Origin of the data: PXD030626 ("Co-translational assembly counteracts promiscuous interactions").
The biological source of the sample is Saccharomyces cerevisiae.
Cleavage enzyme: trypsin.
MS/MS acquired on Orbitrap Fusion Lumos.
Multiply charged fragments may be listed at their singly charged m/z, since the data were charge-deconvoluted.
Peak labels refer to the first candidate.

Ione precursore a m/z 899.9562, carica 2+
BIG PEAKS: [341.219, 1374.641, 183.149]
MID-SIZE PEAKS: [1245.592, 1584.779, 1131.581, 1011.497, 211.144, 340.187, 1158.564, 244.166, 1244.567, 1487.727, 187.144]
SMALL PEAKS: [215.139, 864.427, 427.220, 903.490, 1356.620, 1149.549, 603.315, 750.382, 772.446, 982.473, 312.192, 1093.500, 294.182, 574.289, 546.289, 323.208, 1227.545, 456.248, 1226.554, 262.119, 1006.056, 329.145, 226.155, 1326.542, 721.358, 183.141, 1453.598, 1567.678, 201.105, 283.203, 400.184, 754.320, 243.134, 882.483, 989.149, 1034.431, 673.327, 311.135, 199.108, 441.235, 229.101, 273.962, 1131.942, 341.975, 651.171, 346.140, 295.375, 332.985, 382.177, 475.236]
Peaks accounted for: y_2+ +PK at 244.17 | y_3+ +P at 341.22 | y_4+ +D at 456.25 | y_5+ +F at 603.32 | y_6+ +F at 750.38 | y_7+ +N at 864.43 | y_8+ +F at 1011.50 | y_9+ +F at 1158.56 | y_10+ +S at 1245.59 | y_11+ +E at 1374.64 | y_12+ +I at 1487.73 | y_13+ +P at 1584.78 | b_2+ +IT at 215.14 | b_3+ +P at 312.19 | y_2-H2O+ at 226.16 | y_3-H2O+ at 323.21 | y_11-H2O+ at 1356.62 | b_3-H2O+ at 294.18 | a_2+ at 187.14 | int. PI-CO at 183.15 | int. TP at 199.11 | int. PI at 211.14 | int. IE at 243.13 | int. FN at 262.12 | int. PIE at 340.19 | int. SFF at 382.18 | int. PIES at 427.22 | int. TPIE at 441.24 | int. PIESF at 574.29 | int. PIESFF at 721.36
Call: ITPIESFFNFFDPPK - 99%
PTMs: none
Theoretical neutral mass: 1797.8978 Da
Intensity explained: 78%
Bond coverage: 12 of 14
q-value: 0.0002
Taxon: Saccharomyces cerevisiae
Precursor neutral mass: 1797.898 Da
Stretches of unproven order: I1-T2, P14-K15